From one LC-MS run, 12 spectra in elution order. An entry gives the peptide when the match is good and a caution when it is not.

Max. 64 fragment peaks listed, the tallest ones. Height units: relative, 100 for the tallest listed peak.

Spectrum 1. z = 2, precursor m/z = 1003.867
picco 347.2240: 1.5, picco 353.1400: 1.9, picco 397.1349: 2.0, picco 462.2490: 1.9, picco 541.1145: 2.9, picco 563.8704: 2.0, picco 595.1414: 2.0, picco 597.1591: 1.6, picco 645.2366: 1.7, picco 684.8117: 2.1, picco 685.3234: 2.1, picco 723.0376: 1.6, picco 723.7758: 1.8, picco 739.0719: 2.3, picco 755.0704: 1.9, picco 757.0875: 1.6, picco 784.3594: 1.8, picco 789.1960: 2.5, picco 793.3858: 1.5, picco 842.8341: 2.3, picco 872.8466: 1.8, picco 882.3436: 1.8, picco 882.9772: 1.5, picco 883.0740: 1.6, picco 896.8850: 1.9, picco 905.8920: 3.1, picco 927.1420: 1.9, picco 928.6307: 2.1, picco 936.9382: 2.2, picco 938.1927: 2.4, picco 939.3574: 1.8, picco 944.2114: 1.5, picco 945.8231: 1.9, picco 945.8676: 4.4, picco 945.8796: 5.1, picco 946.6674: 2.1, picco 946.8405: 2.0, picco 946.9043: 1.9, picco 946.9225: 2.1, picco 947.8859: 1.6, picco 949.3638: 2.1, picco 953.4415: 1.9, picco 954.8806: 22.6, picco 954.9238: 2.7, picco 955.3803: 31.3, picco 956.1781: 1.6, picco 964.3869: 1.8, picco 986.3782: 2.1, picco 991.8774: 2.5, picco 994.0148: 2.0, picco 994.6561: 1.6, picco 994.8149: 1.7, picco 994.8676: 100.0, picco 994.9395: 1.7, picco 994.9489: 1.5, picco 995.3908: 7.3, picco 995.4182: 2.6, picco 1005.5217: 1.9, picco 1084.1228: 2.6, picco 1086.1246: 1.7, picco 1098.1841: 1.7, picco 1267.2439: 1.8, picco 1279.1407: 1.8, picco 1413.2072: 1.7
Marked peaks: {"347.2240": "y3 +VTK", "462.2490": "y4 +D", "939.3574": "y15 2+", "541.1145": "b4", "684.8117": "y12-H3PO4 2+", "789.1960": "b6-H2O", "954.8806": "precursor-H3PO4 2+", "994.8676": "precursor-H2O 2+", "955.3803": "precursor-H3PO4 2+ iso1"}
Top candidate: EDT[Phospho]DHEEKAS[Phospho]NEDVTK (80%) / EDT[Phospho]DHEEKASNEDVT[Phospho]K (10%)
Positional isomers that this scan does not fully resolve.
Protein's organism: Homo sapiens
Measured neutral mass: 2005.719 Da

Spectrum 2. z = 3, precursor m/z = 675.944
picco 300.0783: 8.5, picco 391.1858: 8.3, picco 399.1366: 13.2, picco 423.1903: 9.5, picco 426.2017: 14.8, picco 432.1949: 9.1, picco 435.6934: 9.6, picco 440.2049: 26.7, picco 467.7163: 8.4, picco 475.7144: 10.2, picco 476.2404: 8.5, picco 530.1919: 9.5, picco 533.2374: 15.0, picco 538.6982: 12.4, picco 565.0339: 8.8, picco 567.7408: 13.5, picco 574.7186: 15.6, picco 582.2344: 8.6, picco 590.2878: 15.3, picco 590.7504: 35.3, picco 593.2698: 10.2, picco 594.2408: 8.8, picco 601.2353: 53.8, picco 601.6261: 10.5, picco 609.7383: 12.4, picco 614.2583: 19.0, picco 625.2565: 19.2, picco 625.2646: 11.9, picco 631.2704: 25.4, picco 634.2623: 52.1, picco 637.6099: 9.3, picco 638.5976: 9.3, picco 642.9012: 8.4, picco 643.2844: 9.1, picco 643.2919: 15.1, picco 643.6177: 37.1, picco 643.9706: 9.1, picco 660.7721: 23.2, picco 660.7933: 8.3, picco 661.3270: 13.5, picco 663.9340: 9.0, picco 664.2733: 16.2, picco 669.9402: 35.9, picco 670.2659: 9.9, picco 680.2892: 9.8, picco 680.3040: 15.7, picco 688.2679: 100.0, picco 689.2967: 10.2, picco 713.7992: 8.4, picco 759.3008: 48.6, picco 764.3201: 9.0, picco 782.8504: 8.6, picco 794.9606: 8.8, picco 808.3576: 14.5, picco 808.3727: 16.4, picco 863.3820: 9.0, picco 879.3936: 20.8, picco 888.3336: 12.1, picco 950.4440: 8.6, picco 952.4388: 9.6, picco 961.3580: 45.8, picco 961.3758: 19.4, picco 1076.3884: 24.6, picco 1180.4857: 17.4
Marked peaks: {"399.1366": "y3 +GS[Phospho]R", "601.2353": "y5 +TT", "688.2679": "y6 +S", "759.3008": "y7 +A", "961.3580": "y9 +DS", "1076.3884": "y10 +D", "538.6982": "y10 2+", "609.7383": "y12 2+ +AA", "593.2698": "b5", "680.3040": "b6 +S", "808.3576": "b7 +Q", "879.3936": "b8 +A", "440.2049": "b8 2+", "950.4440": "b9 +A", "475.7144": "b9 2+", "533.2374": "b10 2+ +D", "1180.4857": "b11 +D", "590.7504": "b11 2+", "634.2623": "b12 2+ +S", "590.2878": "y6-H3PO4", "661.3270": "y7-H3PO4", "863.3820": "y9-H3PO4", "432.1949": "y9-H3PO4 2+", "530.1919": "y10-NH3 2+", "582.2344": "b11-NH3 2+", "625.2565": "b12-H2O 2+", "660.7721": "b13-H2O 2+", "643.2844": "precursor-H3PO4 3+", "669.9402": "precursor-H2O 3+", "670.2659": "precursor-NH3 3+"}
Top candidate: YRGDTSQAADDSASTTGS[Phospho]R (75%) / YRGDTSQAADDSASTT[Phospho]GSR (15%) / YRGDTSQAADDSAST[Phospho]TGSR (5%)
Positional isomers that this scan does not fully resolve.
Protein's organism: Homo sapiens
Measured neutral mass: 2024.810 Da

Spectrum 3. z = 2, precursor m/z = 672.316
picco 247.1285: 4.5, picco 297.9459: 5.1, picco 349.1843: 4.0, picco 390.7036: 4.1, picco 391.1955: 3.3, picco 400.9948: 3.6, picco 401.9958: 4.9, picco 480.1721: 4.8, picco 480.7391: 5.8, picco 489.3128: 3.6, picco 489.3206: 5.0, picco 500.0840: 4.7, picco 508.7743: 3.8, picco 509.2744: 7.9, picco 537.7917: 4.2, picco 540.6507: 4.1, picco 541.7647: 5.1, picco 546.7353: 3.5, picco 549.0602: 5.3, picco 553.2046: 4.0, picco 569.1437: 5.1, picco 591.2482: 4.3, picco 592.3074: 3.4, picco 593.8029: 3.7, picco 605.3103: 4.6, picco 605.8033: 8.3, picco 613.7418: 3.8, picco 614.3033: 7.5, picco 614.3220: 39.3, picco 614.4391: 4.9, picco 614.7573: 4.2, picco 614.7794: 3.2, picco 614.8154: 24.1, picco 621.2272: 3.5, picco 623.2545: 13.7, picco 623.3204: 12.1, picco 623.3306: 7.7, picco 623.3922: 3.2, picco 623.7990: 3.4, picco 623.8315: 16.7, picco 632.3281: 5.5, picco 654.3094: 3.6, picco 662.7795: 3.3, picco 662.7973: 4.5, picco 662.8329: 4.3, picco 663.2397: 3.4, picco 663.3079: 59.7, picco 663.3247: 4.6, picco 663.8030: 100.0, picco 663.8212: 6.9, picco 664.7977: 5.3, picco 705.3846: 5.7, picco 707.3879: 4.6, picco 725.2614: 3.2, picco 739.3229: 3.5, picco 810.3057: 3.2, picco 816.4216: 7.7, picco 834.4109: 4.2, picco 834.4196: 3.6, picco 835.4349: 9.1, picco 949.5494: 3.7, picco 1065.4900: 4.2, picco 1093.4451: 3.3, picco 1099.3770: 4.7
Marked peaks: {"489.3128": "y4", "705.3846": "y6 +TD", "834.4196": "y7 +E", "816.4216": "y7-H2O", "508.7743": "y9-H3PO4 2+", "621.2272": "b5-H2O", "1093.4451": "b9-NH3", "546.7353": "b9-H2O 2+", "623.3204": "precursor-H3PO4 2+", "663.3079": "precursor-H2O 2+", "663.8030": "precursor-NH3 2+"}
Top candidate: QTS[Phospho]IETDRVSK (85%) / QT[Phospho]SIETDRVSK (5%)
Positional isomers that this scan does not fully resolve.
Protein's organism: Homo sapiens
Measured neutral mass: 1342.617 Da

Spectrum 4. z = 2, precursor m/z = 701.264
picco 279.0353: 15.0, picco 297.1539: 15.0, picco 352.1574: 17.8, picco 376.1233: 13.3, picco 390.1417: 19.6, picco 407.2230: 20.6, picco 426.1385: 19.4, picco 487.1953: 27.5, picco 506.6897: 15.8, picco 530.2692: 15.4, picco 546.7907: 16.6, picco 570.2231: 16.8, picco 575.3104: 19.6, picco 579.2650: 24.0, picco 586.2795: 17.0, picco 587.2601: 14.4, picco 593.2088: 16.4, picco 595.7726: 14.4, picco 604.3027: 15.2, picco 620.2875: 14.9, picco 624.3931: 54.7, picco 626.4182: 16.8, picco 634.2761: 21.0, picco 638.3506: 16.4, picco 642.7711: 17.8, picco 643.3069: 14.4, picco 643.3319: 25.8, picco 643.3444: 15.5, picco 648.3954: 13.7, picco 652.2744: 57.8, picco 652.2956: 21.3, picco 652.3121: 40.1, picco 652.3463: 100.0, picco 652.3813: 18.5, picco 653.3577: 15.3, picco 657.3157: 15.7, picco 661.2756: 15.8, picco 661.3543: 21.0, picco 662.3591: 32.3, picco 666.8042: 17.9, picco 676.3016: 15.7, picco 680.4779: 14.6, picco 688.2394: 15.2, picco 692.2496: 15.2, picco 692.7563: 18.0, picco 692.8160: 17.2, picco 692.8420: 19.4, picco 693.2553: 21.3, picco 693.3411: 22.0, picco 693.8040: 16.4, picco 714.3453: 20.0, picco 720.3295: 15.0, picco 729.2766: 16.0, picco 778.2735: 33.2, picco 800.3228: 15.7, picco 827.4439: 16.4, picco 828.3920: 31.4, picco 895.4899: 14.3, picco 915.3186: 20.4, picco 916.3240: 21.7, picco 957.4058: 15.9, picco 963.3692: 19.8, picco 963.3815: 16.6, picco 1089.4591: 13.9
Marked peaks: {"390.1417": "y2 +Y[Phospho]K", "487.1953": "y3 +P", "963.3815": "y7", "915.3186": "b7", "506.6897": "b8 2+ +P", "652.2744": "precursor-H3PO4 2+", "692.2496": "precursor-H2O 2+", "692.7563": "precursor-H2O 2+ iso1", "693.2553": "precursor-H2O 2+ iso2", "916.3240": "b7 iso1"}
Top candidate: RDS[Phospho]PTYDPY[Phospho]K (80%) / RDSPTY[Phospho]DPY[Phospho]K (5%)
Positional isomers that this scan does not fully resolve.
Protein's organism: Homo sapiens
Measured neutral mass: 1400.513 Da

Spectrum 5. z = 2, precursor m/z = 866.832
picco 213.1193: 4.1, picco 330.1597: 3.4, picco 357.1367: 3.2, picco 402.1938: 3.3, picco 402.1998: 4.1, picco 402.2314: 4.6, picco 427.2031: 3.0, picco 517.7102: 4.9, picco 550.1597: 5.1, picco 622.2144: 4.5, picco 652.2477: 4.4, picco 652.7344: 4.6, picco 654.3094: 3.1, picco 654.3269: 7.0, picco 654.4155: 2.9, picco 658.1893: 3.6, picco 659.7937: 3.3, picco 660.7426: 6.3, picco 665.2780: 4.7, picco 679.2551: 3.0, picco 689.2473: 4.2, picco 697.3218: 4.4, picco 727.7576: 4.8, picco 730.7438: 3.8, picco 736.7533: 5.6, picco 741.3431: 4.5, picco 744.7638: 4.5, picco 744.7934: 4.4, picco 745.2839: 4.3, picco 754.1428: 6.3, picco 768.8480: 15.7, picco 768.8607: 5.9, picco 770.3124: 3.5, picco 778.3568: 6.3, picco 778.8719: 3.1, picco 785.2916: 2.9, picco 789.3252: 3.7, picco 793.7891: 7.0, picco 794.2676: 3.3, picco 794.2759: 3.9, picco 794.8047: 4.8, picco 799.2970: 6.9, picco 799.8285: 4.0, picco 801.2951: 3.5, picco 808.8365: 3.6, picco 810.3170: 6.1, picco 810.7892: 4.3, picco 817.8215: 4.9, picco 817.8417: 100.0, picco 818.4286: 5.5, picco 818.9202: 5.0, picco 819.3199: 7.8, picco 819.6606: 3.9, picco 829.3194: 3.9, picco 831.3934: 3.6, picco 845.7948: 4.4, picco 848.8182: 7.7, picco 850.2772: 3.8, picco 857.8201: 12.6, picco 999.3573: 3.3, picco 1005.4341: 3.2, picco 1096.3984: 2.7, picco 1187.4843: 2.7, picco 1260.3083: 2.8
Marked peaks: {"402.2314": "y4", "654.3269": "y6 +DH", "794.8047": "y14 2+", "793.7891": "b15 2+", "659.7937": "y12-H3PO4 2+", "789.3252": "y15-H3PO4 2+", "829.3194": "y15-H2O 2+", "1096.3984": "b11-H3PO4", "660.7426": "b13-H3PO4 2+", "744.7934": "b15-H3PO4 2+", "817.8417": "precursor-H3PO4 2+", "857.8201": "precursor-H2O 2+"}
Top candidate: GSGDIS[Phospho]SDS[Phospho]IDHSPAK (35%) / GSGDIS[Phospho]S[Phospho]DSIDHSPAK (35%) / GSGDISS[Phospho]DS[Phospho]IDHSPAK (20%)
Positional isomers that this scan does not fully resolve.
Protein's organism: Homo sapiens
Measured neutral mass: 1731.649 Da

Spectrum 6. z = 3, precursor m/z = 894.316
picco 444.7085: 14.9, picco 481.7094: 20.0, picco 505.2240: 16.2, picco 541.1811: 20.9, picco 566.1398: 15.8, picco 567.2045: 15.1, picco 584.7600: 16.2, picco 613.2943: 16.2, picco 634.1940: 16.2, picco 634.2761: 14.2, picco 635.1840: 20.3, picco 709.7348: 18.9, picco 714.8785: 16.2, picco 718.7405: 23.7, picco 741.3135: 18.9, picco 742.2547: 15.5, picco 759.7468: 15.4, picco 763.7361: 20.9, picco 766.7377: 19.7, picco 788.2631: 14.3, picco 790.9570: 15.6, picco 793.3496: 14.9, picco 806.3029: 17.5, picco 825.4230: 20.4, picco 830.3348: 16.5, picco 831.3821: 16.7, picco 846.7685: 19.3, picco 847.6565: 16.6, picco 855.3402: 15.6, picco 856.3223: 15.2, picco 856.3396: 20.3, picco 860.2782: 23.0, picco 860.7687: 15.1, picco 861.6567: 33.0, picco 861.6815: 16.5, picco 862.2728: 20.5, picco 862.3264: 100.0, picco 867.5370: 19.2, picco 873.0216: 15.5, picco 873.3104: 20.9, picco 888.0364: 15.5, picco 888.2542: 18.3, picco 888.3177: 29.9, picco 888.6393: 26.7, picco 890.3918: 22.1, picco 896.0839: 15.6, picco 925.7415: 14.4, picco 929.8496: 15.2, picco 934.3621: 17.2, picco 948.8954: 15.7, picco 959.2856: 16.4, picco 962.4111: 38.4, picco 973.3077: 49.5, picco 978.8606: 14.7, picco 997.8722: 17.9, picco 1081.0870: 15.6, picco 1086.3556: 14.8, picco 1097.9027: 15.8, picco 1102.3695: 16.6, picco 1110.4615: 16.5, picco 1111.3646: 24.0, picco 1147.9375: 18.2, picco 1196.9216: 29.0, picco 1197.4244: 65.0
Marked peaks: {"962.4111": "y8", "481.7094": "y8 2+", "1196.9216": "y20 2+", "973.3077": "b16 2+", "1086.3556": "b18 2+ +PE", "1102.3695": "y18-NH3 2+", "1147.9375": "y20-H3PO4 2+", "861.6567": "precursor-H3PO4 3+", "888.3177": "precursor-H2O 3+", "888.6393": "precursor-NH3 3+", "1197.4244": "y20 2+ iso1"}
Top candidate: C[Carbamidomethyl]QTAEADS[Phospho]ES[Phospho]DHEVPEPESEM[Oxidation]K (30%) / C[Carbamidomethyl]QT[Phospho]AEADS[Phospho]ESDHEVPEPESEM[Oxidation]K (15%) / C[Carbamidomethyl]QT[Phospho]AEADSES[Phospho]DHEVPEPESEM[Oxidation]K (15%)
Positional isomers that this scan does not fully resolve.
Measured neutral mass: 2679.926 Da

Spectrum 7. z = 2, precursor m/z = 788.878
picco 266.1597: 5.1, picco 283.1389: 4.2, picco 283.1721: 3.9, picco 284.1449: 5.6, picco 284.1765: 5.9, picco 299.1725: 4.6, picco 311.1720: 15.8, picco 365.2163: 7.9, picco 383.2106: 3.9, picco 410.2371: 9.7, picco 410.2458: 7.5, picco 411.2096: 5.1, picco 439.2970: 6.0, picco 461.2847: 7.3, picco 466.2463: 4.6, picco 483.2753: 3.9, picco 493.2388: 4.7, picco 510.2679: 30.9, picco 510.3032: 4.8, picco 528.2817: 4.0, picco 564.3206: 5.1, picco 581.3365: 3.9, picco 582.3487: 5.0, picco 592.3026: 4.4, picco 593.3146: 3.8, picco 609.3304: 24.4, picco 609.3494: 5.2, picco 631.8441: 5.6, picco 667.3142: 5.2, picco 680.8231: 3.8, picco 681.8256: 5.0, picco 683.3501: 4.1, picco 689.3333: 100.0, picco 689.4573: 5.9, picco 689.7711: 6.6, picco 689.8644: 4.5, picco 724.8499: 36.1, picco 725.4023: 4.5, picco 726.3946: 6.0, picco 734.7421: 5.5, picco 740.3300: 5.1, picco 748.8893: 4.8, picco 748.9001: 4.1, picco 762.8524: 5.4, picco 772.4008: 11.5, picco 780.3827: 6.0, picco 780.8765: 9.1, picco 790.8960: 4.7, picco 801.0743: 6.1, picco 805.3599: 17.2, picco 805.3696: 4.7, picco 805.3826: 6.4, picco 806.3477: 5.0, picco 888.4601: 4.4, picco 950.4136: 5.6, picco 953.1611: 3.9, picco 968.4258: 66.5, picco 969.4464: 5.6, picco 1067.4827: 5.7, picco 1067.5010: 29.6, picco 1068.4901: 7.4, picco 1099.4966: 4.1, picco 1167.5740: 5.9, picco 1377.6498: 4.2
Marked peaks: {"461.2847": "y4", "805.3599": "y6 +TY[Phospho]", "968.4258": "y7 +Y", "1067.5010": "y8 +V", "1377.6498": "y11 +PNV", "689.3333": "y11 2+", "724.8499": "y12 2+ +A", "510.2679": "b6", "609.3304": "b7 +V", "772.4008": "b8 +Y", "950.4136": "y7-H2O", "680.8231": "y11-NH3 2+", "493.2388": "b6-NH3", "592.3026": "b7-NH3", "283.1389": "int(APN)", "311.1720": "int(PNV)"}
Top candidate: GAAPNVVYTY[Phospho]TGKR (90%)
Protein's organism: Homo sapiens
Measured neutral mass: 1575.741 Da

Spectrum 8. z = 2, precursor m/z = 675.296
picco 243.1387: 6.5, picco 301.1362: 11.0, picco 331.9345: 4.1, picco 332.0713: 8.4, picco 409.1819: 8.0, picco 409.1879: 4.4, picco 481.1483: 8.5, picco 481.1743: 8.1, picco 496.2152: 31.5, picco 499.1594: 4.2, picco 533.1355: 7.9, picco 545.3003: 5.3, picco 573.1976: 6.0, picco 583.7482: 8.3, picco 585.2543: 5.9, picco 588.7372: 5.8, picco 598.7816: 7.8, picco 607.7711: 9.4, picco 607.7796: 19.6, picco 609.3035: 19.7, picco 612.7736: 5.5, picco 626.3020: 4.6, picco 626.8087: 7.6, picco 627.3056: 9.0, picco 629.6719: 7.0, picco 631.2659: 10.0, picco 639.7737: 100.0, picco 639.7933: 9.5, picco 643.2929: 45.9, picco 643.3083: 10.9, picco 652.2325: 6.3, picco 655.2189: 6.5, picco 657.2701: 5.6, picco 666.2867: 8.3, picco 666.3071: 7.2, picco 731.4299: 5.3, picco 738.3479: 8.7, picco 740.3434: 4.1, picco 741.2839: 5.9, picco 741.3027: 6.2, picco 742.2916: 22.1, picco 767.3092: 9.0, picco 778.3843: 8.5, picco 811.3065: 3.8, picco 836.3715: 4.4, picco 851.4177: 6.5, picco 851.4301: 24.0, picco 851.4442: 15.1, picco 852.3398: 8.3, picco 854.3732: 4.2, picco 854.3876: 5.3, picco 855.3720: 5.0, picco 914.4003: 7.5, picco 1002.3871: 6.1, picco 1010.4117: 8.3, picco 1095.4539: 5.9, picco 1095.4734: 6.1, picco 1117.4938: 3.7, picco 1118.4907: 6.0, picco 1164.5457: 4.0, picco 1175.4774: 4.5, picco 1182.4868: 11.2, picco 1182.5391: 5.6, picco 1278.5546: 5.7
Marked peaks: {"409.1879": "y3 +SM[Oxidation]R", "496.2152": "y4 +S", "609.3035": "y5 +I", "738.3479": "y6 +E", "851.4301": "y7 +L", "1278.5546": "y10 +PSY[Phospho]", "639.7737": "y10 2+", "499.1594": "b4", "741.2839": "b6 +LE", "854.3732": "b7 +I", "1175.4774": "b10 +SSM[Oxidation]", "1117.4938": "y9-CH4SO", "607.7796": "y10-CH4SO 2+", "631.2659": "y10-NH3 2+", "481.1483": "b4-H2O", "836.3715": "b7-H2O", "1010.4117": "b9-H2O", "626.3020": "precursor-H3PO4 2+", "643.2929": "precursor-CH4SO 2+", "666.2867": "precursor-H2O 2+", "573.1976": "int(SY[Phospho]LE)"}
Top candidate: APSY[Phospho]LEISSM[Oxidation]R (98%)
Protein's organism: Homo sapiens
Measured neutral mass: 1348.577 Da

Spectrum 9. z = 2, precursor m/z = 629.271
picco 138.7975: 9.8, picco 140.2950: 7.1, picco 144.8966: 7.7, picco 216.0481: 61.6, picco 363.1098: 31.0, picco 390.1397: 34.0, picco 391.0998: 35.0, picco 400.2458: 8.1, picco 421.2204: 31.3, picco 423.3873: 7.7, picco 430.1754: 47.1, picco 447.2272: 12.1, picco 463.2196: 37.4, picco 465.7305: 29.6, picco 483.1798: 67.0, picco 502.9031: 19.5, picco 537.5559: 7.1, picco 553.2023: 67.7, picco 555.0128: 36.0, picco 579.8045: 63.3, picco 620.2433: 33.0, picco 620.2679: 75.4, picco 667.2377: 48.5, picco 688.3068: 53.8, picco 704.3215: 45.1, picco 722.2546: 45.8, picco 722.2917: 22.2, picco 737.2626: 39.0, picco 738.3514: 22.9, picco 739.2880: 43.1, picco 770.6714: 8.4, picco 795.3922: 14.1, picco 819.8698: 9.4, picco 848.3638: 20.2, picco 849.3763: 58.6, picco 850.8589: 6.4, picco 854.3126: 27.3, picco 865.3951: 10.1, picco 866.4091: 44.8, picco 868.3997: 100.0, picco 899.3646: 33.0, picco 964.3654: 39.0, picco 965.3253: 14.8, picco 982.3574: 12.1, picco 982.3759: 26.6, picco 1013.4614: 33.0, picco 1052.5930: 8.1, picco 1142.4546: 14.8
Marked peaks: {"390.1397": "y2 +Y[Phospho]K", "553.2023": "y3 +Y", "739.2880": "y4 +W", "854.3126": "y5 +D", "982.3759": "y6 +Q", "868.3997": "b6", "722.2546": "y4-NH3", "964.3654": "y6-H2O", "965.3253": "y6-NH3", "483.1798": "y6-NH3 2+", "688.3068": "b5-NH3", "620.2679": "precursor-H2O 2+", "430.1754": "int(QDW)"}
Top candidate: KFQDWYY[Phospho]K (99%)
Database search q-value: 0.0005
Protein's organism: Homo sapiens
Measured neutral mass: 1256.527 Da

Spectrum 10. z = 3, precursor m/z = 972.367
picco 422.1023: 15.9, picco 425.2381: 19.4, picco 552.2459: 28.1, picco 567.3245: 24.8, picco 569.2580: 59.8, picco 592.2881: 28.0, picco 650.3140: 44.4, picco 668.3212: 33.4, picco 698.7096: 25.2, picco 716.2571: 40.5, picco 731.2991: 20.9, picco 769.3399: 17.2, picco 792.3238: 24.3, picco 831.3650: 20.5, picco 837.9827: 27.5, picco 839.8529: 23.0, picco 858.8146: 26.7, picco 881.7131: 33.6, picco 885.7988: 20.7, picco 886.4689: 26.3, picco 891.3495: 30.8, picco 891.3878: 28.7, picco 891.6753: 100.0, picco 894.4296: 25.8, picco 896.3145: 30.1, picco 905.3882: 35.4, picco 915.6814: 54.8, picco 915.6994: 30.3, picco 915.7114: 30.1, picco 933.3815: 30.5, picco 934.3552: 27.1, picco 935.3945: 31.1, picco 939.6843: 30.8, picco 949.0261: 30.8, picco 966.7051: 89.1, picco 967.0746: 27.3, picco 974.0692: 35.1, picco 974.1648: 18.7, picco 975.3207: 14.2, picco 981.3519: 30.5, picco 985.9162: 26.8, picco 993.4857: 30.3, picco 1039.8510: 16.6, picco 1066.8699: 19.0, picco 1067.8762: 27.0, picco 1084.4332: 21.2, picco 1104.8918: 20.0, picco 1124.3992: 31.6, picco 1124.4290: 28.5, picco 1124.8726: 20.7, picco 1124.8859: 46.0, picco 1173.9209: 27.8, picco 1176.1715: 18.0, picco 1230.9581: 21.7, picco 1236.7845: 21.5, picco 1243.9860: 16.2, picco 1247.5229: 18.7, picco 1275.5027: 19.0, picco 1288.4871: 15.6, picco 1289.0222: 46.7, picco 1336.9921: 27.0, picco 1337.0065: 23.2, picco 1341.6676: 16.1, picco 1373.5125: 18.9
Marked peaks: {"858.8146": "y14 2+", "1066.8699": "y18 2+", "1124.3992": "y19 2+ +D", "1173.9209": "y20 2+ +V", "569.2580": "b6", "668.3212": "b7 +V", "1084.4332": "b11", "934.3552": "b18 2+", "650.3140": "b7-H2O", "425.2381": "int(PDLV)"}
Top candidate: GDAPDLVDDGEDESAEHDEY[Phospho]IDGDEK (60%)
Measured neutral mass: 2914.079 Da

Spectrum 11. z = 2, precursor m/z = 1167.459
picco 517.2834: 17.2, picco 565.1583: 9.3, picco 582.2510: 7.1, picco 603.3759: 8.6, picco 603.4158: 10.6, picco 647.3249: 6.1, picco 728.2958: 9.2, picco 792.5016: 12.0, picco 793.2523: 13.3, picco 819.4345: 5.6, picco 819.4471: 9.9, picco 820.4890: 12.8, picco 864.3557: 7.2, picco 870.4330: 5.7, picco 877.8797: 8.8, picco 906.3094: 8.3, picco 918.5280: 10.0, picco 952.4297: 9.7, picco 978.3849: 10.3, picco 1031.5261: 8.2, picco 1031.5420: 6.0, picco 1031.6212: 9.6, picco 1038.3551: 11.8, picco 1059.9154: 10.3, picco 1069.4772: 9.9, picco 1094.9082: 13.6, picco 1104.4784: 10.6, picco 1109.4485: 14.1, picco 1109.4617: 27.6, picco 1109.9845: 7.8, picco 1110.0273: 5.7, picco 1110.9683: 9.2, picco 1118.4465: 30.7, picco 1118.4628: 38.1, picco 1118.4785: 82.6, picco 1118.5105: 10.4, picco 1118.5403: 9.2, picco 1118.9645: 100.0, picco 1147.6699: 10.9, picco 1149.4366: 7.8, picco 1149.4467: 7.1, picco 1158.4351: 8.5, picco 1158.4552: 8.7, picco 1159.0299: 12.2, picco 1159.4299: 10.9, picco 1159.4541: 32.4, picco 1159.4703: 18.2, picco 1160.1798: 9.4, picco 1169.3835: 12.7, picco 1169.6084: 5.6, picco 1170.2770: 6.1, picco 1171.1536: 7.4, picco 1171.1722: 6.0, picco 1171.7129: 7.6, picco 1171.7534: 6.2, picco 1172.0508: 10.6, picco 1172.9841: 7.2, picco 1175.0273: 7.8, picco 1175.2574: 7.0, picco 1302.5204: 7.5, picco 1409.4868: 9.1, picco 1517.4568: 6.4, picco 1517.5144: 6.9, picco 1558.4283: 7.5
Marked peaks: {"603.3759": "y5", "819.4471": "y7 +SE", "1031.5261": "y9 +PD", "1118.5403": "y10 +S", "864.3557": "b8-H3PO4", "793.2523": "b14-NH3 2+", "1118.4628": "precursor-H3PO4 2+", "1158.4552": "precursor-H2O 2+"}
Top candidate: DTYS[Phospho]DRSGSS[Phospho]SPDSEITELK (10%) / DTYSDRS[Phospho]GSS[Phospho]SPDSEITELK (10%) / DTYSDRSGS[Phospho]S[Phospho]SPDSEITELK (5%) / DT[Phospho]YSDRSGSS[Phospho]SPDSEITELK (5%)
Positional isomers that this scan does not fully resolve.
Measured neutral mass: 2332.903 Da

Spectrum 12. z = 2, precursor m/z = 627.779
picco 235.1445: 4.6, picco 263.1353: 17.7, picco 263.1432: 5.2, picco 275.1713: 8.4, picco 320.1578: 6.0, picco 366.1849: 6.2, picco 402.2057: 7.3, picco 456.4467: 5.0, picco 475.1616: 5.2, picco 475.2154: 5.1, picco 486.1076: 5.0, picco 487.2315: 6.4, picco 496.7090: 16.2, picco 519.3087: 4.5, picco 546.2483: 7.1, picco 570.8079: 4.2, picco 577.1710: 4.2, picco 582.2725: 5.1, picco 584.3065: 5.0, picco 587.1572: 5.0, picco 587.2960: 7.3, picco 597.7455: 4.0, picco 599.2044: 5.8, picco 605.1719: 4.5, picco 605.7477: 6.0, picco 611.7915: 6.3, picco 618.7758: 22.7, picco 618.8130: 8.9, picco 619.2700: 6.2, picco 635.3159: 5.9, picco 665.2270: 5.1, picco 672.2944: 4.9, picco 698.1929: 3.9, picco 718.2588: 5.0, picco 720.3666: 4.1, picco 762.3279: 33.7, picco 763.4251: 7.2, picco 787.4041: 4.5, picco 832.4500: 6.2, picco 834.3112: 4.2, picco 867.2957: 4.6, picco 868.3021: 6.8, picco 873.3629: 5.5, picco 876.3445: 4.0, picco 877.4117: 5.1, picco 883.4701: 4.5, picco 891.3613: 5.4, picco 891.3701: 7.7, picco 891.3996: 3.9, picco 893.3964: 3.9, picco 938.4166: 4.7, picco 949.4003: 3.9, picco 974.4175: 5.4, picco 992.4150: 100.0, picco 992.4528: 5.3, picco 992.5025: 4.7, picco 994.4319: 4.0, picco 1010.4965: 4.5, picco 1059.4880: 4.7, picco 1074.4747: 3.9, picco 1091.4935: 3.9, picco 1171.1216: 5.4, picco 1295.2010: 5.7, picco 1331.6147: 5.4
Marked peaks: {"275.1713": "y2 +QK", "762.3279": "y5 +Y[Phospho]ML", "891.3701": "y6 +E", "992.4150": "y7 +T", "496.7090": "y7 2+", "1091.4935": "y8 +V", "546.2483": "y8 2+", "263.1353": "b2 +YV", "867.2957": "b6", "873.3629": "y6-H2O", "974.4175": "y7-H2O", "1074.4747": "y8-NH3", "475.2154": "b4-H2O", "718.2588": "b5-H2O", "235.1445": "a2", "618.7758": "precursor-H2O 2+", "619.2700": "precursor-NH3 2+", "605.1719": "int(TEY[Phospho]M)"}
Top candidate: YVTEY[Phospho]MLQK (99%)
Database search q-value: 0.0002
Protein's organism: Homo sapiens
Measured neutral mass: 1253.543 Da

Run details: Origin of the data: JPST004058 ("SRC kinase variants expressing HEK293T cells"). The sample originates from Homo sapiens. The sample: strain: HEK293T; material: cell lysate; extract: TiO2 phosphopeptide enrichment. The enzyme used for digestion was trypsin.